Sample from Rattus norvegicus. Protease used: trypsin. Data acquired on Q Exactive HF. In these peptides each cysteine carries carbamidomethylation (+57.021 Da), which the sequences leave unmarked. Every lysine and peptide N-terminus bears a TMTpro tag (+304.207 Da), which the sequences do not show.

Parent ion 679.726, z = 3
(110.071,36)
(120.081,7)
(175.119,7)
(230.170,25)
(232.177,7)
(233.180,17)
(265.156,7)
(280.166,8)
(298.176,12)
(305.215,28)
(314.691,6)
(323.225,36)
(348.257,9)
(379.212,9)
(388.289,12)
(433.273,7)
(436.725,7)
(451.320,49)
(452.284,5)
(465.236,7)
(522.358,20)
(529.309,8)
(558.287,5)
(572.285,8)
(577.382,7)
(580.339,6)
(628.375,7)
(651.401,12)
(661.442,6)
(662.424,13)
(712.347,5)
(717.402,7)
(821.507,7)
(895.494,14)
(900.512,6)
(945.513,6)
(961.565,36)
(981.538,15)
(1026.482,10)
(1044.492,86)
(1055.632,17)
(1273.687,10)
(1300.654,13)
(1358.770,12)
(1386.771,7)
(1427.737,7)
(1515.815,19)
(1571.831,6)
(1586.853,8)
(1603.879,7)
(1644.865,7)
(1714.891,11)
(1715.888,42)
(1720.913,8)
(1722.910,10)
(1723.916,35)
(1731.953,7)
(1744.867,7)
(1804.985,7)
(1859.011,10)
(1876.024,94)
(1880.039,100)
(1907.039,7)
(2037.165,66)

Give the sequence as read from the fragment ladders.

Precursor: m/z 679.726; charge: 3+; neutral mass: 2036.156 Da.

y ions, from the C-terminus, starting at water plus a proton (19.018):
y1 451.320: +432.302 = K(+304.21)
y2 522.358: +71.038 = A
y3 651.401: +129.043 = E
y5 821.507: +170.106 = maybe A + V, or G + L/I; order not shown
y6 981.538: +160.031 = C(+57.02)
y? 1300.654: +319.116 = a gap that this step does not resolve
The whole peptide (MH+) lies 736.51 above the last y ion, matching K(+304.21) with the terminal +304.21

Reading the b ions from the N-terminus, with a proton (1.007) as the start:
b? 1273.687: +1272.680 = a gap that this step does not resolve
b? 1386.771: +113.084 = L/I
b? 1515.815: +129.044 = E
b? 1586.853: +71.038 = A
Remaining mass between the last b ion and MH+ - H2O: 432.30 = K(+304.21)

Given the precursor mass, the b ion at 1273.687 and the y ion at 821.507 break bonds that are 57.02 apart: G

What the steps support is K<gap 319.116>CGLEAK; they leave the rest open. Leu and Ile weigh the same, so both are written L.

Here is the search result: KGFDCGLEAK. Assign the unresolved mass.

319.116: GFD, 319.117 by calculation
Calculated mass 2036.155 Da; observed 2036.156 Da.

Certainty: 99%
Peak identities:
2037.165 → prec
451.320 → y1
305.215 → tag ion
522.358 → y2
1515.815 → b8
981.538 → y6
1300.654 → y9
1358.770 → a7
651.401 → y3
1273.687 → b6
1586.853 → b9
120.081 → immonium F
1386.771 → b7
821.507 → y5